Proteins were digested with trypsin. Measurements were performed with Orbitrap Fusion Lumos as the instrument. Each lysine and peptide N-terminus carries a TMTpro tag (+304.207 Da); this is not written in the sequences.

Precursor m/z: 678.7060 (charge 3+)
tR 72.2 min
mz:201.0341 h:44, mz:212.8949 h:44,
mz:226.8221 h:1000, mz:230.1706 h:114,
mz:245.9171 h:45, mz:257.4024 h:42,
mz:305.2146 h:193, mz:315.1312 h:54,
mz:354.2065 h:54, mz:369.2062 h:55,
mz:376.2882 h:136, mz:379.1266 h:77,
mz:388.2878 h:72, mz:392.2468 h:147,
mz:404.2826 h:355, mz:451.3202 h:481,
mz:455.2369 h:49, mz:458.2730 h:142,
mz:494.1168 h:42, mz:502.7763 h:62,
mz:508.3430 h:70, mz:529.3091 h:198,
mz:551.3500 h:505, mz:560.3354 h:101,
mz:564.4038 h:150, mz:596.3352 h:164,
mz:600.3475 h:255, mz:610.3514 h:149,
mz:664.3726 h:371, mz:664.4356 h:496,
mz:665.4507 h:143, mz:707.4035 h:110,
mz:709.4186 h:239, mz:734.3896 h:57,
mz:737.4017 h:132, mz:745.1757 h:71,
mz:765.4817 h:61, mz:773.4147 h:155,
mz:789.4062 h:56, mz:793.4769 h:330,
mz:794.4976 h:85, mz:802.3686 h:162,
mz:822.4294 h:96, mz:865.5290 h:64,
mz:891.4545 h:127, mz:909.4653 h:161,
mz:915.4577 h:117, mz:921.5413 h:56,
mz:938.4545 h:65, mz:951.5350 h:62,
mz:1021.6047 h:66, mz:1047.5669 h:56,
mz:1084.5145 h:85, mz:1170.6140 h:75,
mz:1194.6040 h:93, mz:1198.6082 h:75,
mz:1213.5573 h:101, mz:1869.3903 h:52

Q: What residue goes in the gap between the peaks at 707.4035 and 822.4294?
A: Subtraction gives 115.0259, which matches the residue mass of aspartate (D) (115.0269).

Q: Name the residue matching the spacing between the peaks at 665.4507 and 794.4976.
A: Measured gap 129.0469 versus residue mass 129.0426: a match to glutamate (E).

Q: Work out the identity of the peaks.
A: intact tag at 305.2146 | b1 at 392.2468 | y1 at 451.3202 | b3 at 560.3354 | y2 at 564.4038 | y3 at 665.4507 | b4 at 707.4035 | y11++ at 773.4147 | y4 at 794.4976 | b5 at 822.4294 | y5 at 865.5290 | b6-H2O at 891.4545 | b6 at 909.4653

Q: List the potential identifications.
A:
- SPAFDSIM[+15.9949]AETLK (confident, 99%)

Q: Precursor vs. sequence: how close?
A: theoretical_mz=678.7073; error=-1.9 ppm.

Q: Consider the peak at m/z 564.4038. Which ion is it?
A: Ion: y2. m/z: 564.4038. Corresponds to the last 2 residues (LK), charge 1+.